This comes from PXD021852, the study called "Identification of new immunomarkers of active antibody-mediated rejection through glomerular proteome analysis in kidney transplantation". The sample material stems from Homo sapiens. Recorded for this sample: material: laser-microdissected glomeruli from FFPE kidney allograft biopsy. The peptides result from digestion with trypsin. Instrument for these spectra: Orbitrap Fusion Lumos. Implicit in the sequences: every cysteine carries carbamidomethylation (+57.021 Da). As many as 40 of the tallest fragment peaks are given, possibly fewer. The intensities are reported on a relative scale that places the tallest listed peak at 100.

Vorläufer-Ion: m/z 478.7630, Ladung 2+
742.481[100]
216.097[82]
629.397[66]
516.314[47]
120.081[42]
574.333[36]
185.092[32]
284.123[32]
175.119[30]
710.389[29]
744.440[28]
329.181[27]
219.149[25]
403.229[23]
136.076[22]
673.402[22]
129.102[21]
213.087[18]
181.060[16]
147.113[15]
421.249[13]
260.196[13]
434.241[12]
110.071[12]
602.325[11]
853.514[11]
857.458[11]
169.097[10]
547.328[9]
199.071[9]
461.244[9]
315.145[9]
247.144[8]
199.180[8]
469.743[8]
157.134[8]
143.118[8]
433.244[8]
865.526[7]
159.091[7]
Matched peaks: y1 = 147.11, y2 = 260.20, y4 = 574.33, y5 = 673.40, y6 = 744.44, y7^2 = 421.25, b2 = 213.09, b3 = 284.12, y1-H2O = 129.10, a2 = 185.09, immonium W = 159.09
Sequence: DPAVWQLK
Match confidence: 99%
Monoisotopic mass: 955.5127 Da
Precursor mass error: -1.3 ppm
Bond coverage: 6 of 7
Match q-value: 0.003
Peptide ends: one end was not made by the enzyme